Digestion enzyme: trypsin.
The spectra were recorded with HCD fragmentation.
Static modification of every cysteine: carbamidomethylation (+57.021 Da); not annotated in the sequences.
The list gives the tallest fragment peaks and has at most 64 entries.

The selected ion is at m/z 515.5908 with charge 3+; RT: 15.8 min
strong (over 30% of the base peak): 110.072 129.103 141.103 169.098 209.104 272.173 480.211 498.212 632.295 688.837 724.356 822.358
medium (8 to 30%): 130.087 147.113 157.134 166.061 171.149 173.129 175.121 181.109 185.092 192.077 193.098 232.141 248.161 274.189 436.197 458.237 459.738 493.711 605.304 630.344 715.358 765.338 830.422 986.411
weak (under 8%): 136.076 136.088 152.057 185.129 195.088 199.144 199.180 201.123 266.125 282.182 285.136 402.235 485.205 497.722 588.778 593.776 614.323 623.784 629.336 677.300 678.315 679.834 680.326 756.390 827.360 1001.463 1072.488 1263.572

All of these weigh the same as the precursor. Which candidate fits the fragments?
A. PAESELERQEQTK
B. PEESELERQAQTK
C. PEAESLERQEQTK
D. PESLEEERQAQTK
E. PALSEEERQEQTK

E. The counts of b and y ions that match are 6 for A, 3 for B, 4 for C, 3 for D and 10 for E.

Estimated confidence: 99%
Assigned peaks: 129.10 = y1-H2O; 130.09 = y1-NH3; 141.10 = a2; 147.11 = y1; 169.10 = b2; 248.16 = y2; 282.18 = b3; 459.74 = y7++; 588.78 = y9++; 623.78 = y10-NH3++; 632.30 = y10++; 679.83 = y11-H2O++; 680.33 = y11-NH3++; 688.84 = y11++; 724.36 = y12++; 1263.57 = y10